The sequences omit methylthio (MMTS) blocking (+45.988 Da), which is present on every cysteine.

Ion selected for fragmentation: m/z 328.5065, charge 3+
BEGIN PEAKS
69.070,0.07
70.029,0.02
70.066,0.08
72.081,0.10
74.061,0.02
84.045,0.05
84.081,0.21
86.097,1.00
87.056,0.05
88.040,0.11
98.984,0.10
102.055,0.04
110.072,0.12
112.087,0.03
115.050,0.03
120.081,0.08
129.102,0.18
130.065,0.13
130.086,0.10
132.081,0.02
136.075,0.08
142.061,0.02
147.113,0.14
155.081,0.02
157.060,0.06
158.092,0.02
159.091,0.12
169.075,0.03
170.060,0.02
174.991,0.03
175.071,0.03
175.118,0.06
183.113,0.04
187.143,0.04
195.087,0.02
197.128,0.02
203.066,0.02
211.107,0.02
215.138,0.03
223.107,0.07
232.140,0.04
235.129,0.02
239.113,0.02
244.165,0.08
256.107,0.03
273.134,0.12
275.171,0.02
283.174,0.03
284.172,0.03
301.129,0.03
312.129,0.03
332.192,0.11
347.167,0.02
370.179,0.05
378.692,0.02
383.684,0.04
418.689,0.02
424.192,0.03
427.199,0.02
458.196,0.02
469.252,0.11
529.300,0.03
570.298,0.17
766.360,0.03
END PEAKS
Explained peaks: 74.06 is y1^2, 84.08 is imm K-17, 86.10 is imm L/I, 87.06 is imm N, 110.07 is imm H, 115.05 is GG internal, 129.10 is y1-18, 130.09 is y1-17, 147.11 is y1, 159.09 is imm W, 195.09 is HG internal, 211.11 is b2-17, 235.13 is y5^2, 239.11 is TH internal, 273.13 is NW-28 internal, 275.17 is y3, 301.13 is NW internal, 332.19 is y4, 370.18 is y7-17^2, 378.69 is y7^2, 383.68 is b7^2, 427.20 is y8-17^2, 469.25 is y5, 570.30 is y6, 766.36 is b7
Hits:
- INWTHGGAK (confident, 99%)
Modifications: none | Calculated mass: 982.4985 Da | Matched intensity: 61% | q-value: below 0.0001 | From protein: Deoxyhypusine hydroxylase (LIA1, P47120) | Organism: Saccharomyces cerevisiae

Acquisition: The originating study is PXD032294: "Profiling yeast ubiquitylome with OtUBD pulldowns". Derived from Saccharomyces cerevisiae. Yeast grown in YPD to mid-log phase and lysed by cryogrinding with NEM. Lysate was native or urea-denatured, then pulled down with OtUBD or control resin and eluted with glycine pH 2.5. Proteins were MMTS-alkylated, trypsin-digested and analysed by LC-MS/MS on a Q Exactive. Cleaved with trypsin. Note that the instrument was Q Exactive.